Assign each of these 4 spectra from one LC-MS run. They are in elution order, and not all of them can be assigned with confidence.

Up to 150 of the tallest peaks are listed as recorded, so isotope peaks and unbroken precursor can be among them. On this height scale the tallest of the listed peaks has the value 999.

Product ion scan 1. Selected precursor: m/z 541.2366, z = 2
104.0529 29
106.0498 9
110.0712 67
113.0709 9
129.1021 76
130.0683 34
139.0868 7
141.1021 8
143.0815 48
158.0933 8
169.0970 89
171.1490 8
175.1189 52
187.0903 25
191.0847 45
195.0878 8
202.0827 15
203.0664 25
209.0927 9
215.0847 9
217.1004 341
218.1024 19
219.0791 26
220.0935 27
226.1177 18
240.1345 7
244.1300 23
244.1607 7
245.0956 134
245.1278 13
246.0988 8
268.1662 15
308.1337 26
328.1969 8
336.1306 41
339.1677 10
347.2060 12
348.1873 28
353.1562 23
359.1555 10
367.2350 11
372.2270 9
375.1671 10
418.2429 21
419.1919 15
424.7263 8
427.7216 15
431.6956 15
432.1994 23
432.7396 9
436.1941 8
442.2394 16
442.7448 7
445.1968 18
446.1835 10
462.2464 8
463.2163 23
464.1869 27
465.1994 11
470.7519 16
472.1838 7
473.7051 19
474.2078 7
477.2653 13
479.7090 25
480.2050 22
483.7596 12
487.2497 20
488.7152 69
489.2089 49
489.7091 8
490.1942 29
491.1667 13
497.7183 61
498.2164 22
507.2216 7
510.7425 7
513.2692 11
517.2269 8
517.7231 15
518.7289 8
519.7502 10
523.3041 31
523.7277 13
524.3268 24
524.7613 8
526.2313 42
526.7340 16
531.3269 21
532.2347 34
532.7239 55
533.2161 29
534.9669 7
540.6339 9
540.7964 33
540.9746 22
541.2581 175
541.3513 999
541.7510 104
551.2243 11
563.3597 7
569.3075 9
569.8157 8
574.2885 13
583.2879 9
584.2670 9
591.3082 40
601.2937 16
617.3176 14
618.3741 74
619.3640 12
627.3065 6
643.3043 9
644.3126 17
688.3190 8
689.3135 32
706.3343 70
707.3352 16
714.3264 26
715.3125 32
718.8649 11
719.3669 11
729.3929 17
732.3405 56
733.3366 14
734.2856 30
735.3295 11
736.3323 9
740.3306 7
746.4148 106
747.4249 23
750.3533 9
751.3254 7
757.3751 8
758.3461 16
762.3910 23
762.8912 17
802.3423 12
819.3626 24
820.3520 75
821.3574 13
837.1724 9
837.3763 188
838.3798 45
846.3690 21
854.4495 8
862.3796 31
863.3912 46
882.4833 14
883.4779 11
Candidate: [Delta:H(2)C(2)]-SMMDKDKNS
Estimated confidence: 60%
Peak annotations: 217.1004 -> a2 | 837.3763 -> y7 | 245.0956 -> b2 | 820.3520 -> y7-17 | 706.3343 -> y6 | 488.7152 -> b8(2+) | 532.7239 -> precursor-17(2+) | 838.3798 -> y7 13C | 591.3082 -> y5 | 532.2347 -> precursor-18(2+) | 689.3135 -> y6-17 | 862.3796 -> b7 | 734.2856 -> b6 | 490.1942 -> internal MDKD | 104.0529 -> imm(M) | 348.1873 -> y3 | 220.0935 -> y2 | 479.7090 -> b8-18(2+) | 203.0664 -> y2-17 | 819.3626 -> y7-18 | 244.1300 -> internal DK | 463.2163 -> y4 | 487.2497 -> internal DKDK | 218.1024 -> a2 13C | 707.3352 -> y6 13C | 431.6956 -> b7(2+) | 419.1919 -> y7(2+) | 202.0827 -> y2-18 | 491.1667 -> b4 | 821.3574 -> y7-17 13C | 574.2885 -> y5-17 | 446.1835 -> y4-17 | 359.1555 -> internal DKD | 375.1671 -> internal MDK | 372.2270 -> internal KDK | 106.0498 -> y1 | 246.0988 -> b2 13C

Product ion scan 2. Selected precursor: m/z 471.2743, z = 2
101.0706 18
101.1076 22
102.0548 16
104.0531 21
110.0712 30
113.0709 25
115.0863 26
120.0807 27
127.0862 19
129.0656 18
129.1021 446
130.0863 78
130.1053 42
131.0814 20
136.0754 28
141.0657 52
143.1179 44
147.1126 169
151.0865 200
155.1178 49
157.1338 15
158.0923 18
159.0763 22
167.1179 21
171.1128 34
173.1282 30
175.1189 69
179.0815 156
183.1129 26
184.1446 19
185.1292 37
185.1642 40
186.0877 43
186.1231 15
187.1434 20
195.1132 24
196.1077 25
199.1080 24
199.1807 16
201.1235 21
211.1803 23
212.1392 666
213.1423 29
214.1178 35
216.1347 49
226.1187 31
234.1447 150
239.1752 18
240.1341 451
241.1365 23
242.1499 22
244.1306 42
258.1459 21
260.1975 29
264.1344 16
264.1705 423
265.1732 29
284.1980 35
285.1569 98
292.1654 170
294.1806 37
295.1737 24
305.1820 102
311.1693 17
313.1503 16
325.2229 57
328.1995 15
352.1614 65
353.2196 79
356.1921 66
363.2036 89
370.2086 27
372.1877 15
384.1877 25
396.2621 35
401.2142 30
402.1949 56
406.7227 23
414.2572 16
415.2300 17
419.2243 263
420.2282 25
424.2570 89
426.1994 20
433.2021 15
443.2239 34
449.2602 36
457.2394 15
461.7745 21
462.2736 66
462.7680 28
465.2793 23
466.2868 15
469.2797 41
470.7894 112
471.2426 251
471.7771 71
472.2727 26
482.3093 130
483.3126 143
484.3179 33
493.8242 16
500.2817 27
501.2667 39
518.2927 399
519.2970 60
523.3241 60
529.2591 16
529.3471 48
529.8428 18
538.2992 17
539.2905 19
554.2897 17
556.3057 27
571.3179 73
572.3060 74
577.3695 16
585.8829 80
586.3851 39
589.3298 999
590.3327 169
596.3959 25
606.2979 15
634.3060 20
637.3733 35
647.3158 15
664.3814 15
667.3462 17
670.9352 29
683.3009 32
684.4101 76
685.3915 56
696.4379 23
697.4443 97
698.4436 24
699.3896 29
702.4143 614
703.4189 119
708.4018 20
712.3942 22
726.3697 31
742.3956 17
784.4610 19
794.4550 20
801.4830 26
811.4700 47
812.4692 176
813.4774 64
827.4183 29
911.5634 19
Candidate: GT[Dehydrated]VLAVNASK
Estimated confidence: 90%
Peak annotations: 589.3298 -> y6 | 212.1392 -> a3 | 702.4143 -> y7 | 240.1341 -> b3 | 129.1021 -> y1-18 | 518.2927 -> y5 | 419.2243 -> y4 | 590.3327 -> y6 13C | 147.1126 -> y1 | 234.1447 -> y2 | 703.4189 -> y7 13C | 305.1820 -> y3 | 285.1569 -> internal AVN | 424.2570 -> b5 | 353.2196 -> b4 | 130.0863 -> y1-17 | 684.4101 -> y7-18 | 572.3060 -> y6-17 | 571.3179 -> y6-18 | 356.1921 -> internal AVNA | 462.2736 -> precursor-18(2+) | 519.2970 -> y5 13C | 523.3241 -> b6 | 325.2229 -> a4 | 685.3915 -> y7-17 | 402.1949 -> y4-17 | 141.0657 -> b2 | 155.1178 -> internal T[Dehydrated]V-28 | 216.1347 -> y2-18 | 143.1179 -> internal AV-28 | 186.0877 -> internal NA | 130.1053 -> y1-18 13C | 501.2667 -> y5-17 | 185.1292 -> internal LA | 214.1178 -> internal VN | 396.2621 -> a5 | 284.1980 -> internal VLA | 171.1128 -> internal AV | 401.2142 -> y4-18 | 213.1423 -> a3 13C | 500.2817 -> y5-18 | 801.4830 -> y8 | 183.1129 -> internal T[Dehydrated]V | 420.2282 -> y4 13C | 113.0709 -> a2 | 241.1365 -> b3 13C | 101.1076 -> imm(K) | 159.0763 -> internal AS | 708.4018 -> b8 | 131.0814 -> internal AS-28 | 784.4610 -> y8-17 | 158.0923 -> internal NA-28 | 157.1338 -> internal LA-28 | 186.1231 -> internal VN-28 | 372.1877 -> internal VNAS

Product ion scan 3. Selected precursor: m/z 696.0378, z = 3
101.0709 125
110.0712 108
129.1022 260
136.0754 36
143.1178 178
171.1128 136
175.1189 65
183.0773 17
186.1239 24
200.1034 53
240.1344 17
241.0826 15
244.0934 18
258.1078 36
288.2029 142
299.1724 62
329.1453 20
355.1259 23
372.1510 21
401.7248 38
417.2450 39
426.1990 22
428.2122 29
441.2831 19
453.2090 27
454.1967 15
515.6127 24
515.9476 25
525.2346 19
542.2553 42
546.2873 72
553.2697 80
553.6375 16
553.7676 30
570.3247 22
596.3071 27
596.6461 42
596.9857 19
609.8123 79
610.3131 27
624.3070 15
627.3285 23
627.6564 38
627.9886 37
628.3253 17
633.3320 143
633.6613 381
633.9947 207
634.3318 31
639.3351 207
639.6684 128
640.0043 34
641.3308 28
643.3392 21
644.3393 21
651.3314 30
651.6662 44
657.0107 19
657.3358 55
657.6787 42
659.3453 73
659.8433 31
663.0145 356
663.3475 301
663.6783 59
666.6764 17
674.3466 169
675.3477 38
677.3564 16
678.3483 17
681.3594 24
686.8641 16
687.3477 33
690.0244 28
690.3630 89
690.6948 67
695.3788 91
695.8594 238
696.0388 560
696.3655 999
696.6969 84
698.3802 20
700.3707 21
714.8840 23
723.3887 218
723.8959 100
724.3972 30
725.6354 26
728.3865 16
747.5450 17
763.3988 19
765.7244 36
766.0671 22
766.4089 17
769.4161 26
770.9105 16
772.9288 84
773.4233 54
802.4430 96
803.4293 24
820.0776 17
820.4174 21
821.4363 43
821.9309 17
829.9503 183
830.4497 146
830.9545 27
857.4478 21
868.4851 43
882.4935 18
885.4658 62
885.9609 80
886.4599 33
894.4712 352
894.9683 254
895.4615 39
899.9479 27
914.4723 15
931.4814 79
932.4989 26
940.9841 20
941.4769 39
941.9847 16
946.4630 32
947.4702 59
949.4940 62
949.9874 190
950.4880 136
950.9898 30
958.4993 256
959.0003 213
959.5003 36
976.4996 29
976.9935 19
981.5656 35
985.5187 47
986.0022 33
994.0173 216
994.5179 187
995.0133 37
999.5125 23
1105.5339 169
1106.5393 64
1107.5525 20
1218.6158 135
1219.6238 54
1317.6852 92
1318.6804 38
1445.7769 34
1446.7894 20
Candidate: VAQENVKVIC[Propionamide]EKQEELR
Estimated confidence: 90%
Peak annotations: 696.0388 -> precursor(3+) | 663.0145 -> y16(3+) | 894.4712 -> y14(2+) | 663.3475 -> y16(3+) 13C | 958.4993 -> y15(2+) | 894.9683 -> y14(2+) 13C | 723.3887 -> y11(2+) | 994.0173 -> y16(2+) | 959.0003 -> y15(2+) 13C | 639.3351 -> y15(3+) | 949.9874 -> y15-17(2+) | 994.5179 -> y16(2+) 13C | 829.9503 -> y13(2+) | 143.1178 -> a2 | 1105.5339 -> y8 | 674.3466 -> y5 | 830.4497 -> y13(2+) 13C | 288.2029 -> y2 | 171.1128 -> b2 | 950.4880 -> y15-17(2+) 13C | 1218.6158 -> y9 | 639.6684 -> y15(3+) 13C | 101.0709 -> imm(Q) | 723.8959 -> y11(2+) 13C | 802.4430 -> y6 | 1317.6852 -> y10 | 690.3630 -> precursor-17(3+) | 772.9288 -> y12(2+) | 553.2697 -> y8(2+) | 885.9609 -> y14-17(2+) | 931.4814 -> y7 | 609.8123 -> y9(2+) | 659.3453 -> y10(2+) | 546.2873 -> y4 | 690.6948 -> precursor-17(3+) 13C | 175.1189 -> y1 | 1106.5393 -> y8 13C | 299.1724 -> b3 | 949.4940 -> y15-18(2+) | 885.4658 -> y14-18(2+) | 663.6783 -> y16(3+) 13C2 | 773.4233 -> y12(2+) 13C | 1219.6238 -> y9 13C | 200.1034 -> internal AQ | 821.4363 -> y13-17(2+) | 868.4851 -> b8 | 542.2553 -> b5 | 596.6461 -> y14(3+) | 417.2450 -> y3 | 1318.6804 -> y10 13C | 401.7248 -> y6(2+) | 675.3477 -> y5 13C | 995.0133 -> y16(2+) 13C2 | 959.5003 -> y15(2+) 13C2 | 258.1078 -> internal QE | 981.5656 -> b9 | 640.0043 -> y15(3+) 13C2 | 1445.7769 -> y11 | 886.4599 -> y14-17(2+) 13C | 659.8433 -> y10(2+) 13C | 950.9898 -> y15-17(2+) 13C2 | 724.3972 -> y11(2+) 13C2 | 553.7676 -> y8(2+) 13C | 428.2122 -> b4 | 641.3308 -> b6 | 830.9545 -> y13(2+) 13C2 | 610.3131 -> y9(2+) 13C | 899.9479 -> b15(2+) | 769.4161 -> b7 | 714.8840 -> y11-17(2+) | 372.1510 -> internal QEN | 1446.7894 -> y11 13C | 1107.5525 -> y8 13C2 | 329.1453 -> internal AQE | 596.9857 -> y14(3+) 13C | 525.2346 -> b5-17 | 441.2831 -> internal NVKV | 244.0934 -> internal EN | 821.9309 -> y13-17(2+) 13C | 770.9105 -> b13(2+)

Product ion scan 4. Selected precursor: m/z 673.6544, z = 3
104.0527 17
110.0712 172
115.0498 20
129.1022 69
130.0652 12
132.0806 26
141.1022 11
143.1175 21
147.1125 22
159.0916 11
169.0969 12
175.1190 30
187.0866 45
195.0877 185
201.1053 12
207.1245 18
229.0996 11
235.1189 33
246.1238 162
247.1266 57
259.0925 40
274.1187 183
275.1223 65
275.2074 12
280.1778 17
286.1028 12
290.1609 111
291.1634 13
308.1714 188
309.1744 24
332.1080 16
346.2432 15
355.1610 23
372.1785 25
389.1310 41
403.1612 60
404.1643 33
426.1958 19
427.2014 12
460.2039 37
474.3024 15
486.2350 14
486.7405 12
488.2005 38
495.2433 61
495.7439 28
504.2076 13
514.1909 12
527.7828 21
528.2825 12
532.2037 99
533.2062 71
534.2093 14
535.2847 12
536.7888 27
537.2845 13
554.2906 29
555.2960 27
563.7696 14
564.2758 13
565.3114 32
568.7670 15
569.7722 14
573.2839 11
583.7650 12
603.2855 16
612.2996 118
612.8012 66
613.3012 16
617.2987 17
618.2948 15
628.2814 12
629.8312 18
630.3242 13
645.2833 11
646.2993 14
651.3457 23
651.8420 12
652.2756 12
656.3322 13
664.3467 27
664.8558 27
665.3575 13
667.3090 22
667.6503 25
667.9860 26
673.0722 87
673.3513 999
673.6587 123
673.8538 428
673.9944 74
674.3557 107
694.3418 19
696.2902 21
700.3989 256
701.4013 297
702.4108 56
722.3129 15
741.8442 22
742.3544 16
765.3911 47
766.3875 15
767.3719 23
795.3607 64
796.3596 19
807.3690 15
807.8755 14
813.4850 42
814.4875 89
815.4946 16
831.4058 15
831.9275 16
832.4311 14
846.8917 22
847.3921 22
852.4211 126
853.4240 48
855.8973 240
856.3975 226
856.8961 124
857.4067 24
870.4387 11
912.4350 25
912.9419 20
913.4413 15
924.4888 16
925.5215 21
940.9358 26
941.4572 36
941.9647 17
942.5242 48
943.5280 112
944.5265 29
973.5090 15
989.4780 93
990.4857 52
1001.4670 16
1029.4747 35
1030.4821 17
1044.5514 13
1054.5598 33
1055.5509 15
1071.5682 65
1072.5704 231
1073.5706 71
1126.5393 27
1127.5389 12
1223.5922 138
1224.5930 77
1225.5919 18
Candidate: HGIPMCGVPHHSAEGYIGR as its M+1 isotope
Estimated confidence: 99%
Peak annotations: 855.8973 -> y16(2+) | 856.3975 -> y16(2+) 13C | 308.1714 -> b3 | 195.0877 -> b2 | 110.0712 -> imm(H) | 1223.5922 -> y11 | 852.4211 -> y8 | 856.8961 -> y16(2+) 13C2 | 612.2996 -> y11(2+) | 290.1609 -> b3-18 | 989.4780 -> y9 | 1224.5930 -> y11 13C | 612.8012 -> y11(2+) 13C | 275.1223 -> internal HH | 795.3607 -> b8 | 495.2433 -> y9(2+) | 990.4857 -> y9 13C | 853.4240 -> y8 13C | 765.3911 -> y7 | 389.1310 -> internal PMCG | 488.2005 -> internal PMCGV | 1029.4747 -> b10 | 235.1189 -> internal PH | 565.3114 -> y5 | 175.1190 -> y1 | 495.7439 -> y9(2+) 13C | 1126.5393 -> y10 | 940.9358 -> y18(2+) | 912.4350 -> y17(2+) | 372.1785 -> internal PHH | 309.1744 -> b3 13C | 767.3719 -> a8 | 667.3090 -> precursor-18(3+) | 847.3921 -> y16-18(2+) 13C | 846.8917 -> y16-18(2+) | 741.8442 -> y14(2+) | 696.2902 -> b7 | 912.9419 -> y17(2+) 13C | 796.3596 -> b8 13C | 694.3418 -> y6 | 207.1245 -> internal PH-28 | 1225.5919 -> y11 13C2 | 1030.4821 -> b10 13C | 280.1778 -> a3 | 104.0527 -> imm(M) | 332.1080 -> internal PMC | 603.2855 -> y11-18(2+) | 613.3012 -> y11(2+) 13C2 | 807.3690 -> y15(2+) | 766.3875 -> y7 13C | 913.4413 -> y17(2+) 13C2 | 486.2350 -> y9-18(2+) | 563.7696 -> y10(2+) | 807.8755 -> y15(2+) 13C | 291.1634 -> b3-18 13C | 564.2758 -> y10(2+) 13C | 201.1053 -> internal PM-28 | 1127.5389 -> y10 13C | 583.7650 -> b11(2+) | 486.7405 -> y9-18(2+) 13C | 229.0996 -> internal PM

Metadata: The sample material stems from Akkermansia muciniphila ATCC BAA-835. Recorded for this sample: strain: MucT (ATCC BAA-835); material: cells; medium: basal medium; treatment: vehicle control; time: 21 h. The protein sample was treated with trypsin for digestion. Peptides were fragmented with HCD and the spectra were recorded on Orbitrap Exploris 480.